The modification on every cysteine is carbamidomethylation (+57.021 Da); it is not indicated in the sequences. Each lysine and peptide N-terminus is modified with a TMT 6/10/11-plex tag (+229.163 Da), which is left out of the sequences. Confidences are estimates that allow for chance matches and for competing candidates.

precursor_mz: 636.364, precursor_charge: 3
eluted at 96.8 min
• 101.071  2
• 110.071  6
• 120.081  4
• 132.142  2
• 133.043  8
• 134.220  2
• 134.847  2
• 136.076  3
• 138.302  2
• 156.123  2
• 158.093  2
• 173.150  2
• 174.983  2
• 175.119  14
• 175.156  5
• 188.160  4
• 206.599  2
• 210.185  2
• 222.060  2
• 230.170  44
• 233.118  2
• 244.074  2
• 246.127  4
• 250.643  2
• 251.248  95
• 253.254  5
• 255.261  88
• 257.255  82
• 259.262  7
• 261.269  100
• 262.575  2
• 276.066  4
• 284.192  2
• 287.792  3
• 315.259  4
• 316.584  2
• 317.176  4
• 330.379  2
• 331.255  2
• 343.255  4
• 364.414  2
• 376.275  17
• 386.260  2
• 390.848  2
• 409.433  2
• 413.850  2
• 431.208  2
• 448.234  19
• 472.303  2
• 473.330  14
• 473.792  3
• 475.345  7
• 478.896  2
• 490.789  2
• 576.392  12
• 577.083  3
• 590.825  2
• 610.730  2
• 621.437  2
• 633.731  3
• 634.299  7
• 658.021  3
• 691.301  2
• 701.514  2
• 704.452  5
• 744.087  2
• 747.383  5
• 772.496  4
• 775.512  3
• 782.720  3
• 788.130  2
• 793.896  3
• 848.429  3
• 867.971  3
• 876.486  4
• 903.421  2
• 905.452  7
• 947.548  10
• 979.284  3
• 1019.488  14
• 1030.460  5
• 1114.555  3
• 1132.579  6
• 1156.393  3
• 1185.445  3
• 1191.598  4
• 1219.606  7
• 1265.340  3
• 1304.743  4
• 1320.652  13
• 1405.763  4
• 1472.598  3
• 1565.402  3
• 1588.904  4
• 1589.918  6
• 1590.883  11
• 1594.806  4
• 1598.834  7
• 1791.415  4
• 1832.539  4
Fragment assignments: 230.170 -> whole tag; 448.234 -> y3; 1019.488 -> y9; 175.119 -> y1; 1320.652 -> y12; 133.043 -> imm(C(cam)); 905.452 -> y8; 1219.606 -> y11; 634.299 -> y5; 1132.579 -> y10; 747.383 -> y6; 775.512 -> b3; 848.429 -> y7; 431.208 -> y3-NH3; 158.093 -> y1-NH3
Hits:
* KTSLNGTLADCIR (highly likely, 90%)
PTMs: only the fixed ones
Monoisotopic mass: 1906.0712 Da
Explained intensity: 19%
Bonds covered: 10 of 12
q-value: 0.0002
Protein's organism: Mytilus galloprovincialis
Neutral mass: 1906.070 Da

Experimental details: Organism of origin: Mytilus galloprovincialis. Sample details: run type: fraction series; material: gills; mixed conditions: control, solvent control (acetone) and TDCPP 10 µg/L at 7 and 28 days; extract: high pH reversed-phase peptide fraction; fraction: fraction 7. Digest: trypsin. The instrument used was LTQ Orbitrap Elite.